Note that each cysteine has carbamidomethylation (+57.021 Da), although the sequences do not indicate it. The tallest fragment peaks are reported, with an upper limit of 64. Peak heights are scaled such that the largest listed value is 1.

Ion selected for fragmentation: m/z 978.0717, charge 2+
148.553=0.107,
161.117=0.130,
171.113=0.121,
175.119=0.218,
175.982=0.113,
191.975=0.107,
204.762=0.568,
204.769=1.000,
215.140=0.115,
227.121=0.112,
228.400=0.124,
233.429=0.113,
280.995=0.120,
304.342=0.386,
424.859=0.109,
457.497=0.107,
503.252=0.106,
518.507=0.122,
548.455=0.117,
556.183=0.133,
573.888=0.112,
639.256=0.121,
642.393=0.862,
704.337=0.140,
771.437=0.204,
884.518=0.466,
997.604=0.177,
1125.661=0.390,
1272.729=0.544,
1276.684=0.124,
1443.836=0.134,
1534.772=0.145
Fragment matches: 171.113 is b2; 175.119 is y1; 215.140 is internal-IT; 642.393 is y6; 771.437 is y7; 884.518 is y8; 997.604 is y9; 1125.661 is y10; 1272.729 is y11
Possible sequences:
  GLITQGLFQLLEPAVTVR (prob. 90%)
Chemical formula: C90H151N23O25
Precursor mass error: +1.9 ppm
Matched intensity: 42%
Bonds covered: 8 of 17
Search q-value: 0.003
Order not fixed by the main ion series: G1-L2, I3-L7, P13-V17

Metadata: The peptides result from digestion with trypsin. Spectrometer: Q Exactive.